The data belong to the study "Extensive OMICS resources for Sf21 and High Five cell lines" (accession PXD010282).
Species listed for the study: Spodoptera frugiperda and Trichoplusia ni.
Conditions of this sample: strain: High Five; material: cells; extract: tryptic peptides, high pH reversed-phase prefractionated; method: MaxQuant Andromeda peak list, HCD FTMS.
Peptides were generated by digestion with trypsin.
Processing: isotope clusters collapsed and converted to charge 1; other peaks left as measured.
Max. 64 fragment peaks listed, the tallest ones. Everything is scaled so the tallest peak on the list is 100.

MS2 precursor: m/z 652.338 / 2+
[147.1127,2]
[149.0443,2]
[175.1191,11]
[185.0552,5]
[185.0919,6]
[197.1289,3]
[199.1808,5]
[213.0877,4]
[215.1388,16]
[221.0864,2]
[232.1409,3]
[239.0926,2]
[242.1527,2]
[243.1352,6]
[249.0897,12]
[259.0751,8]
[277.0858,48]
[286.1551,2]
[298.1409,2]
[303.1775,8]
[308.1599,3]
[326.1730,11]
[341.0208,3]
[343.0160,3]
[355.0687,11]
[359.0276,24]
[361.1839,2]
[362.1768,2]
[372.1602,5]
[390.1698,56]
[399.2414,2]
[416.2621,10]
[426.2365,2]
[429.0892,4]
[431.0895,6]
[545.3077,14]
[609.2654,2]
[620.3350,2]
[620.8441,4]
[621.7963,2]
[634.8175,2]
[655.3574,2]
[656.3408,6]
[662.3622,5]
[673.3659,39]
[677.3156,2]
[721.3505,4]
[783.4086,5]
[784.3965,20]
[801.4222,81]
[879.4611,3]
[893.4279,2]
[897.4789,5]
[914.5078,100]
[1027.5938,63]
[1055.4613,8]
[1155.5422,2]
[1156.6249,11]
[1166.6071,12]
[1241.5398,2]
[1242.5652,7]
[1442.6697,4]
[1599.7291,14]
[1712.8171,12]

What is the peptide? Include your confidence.
1. M(ox)ELLQQEIQR (confidence 0.99)

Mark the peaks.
{"175.1191": "y1", "213.0877": "b2-64", "215.1388": "internal EL-28", "243.1352": "internal EL", "249.0897": "a2", "259.0751": "b2-18", "277.0858": "b2", "286.1551": "y2-17", "303.1775": "y2", "326.1730": "b3-64", "362.1768": "a3", "372.1602": "b3-18", "390.1698": "b3", "416.2621": "y3", "545.3077": "y4", "620.3350": "parent-64^2", "655.3574": "y5-18", "656.3408": "y5-17", "673.3659": "y5", "783.4086": "y6-18", "784.3965": "y6-17", "801.4222": "y6", "897.4789": "y7-17", "914.5078": "y7", "1027.5938": "y8", "1156.6249": "y9"}

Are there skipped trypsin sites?
Count: 0.

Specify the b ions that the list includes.
b2 and b3.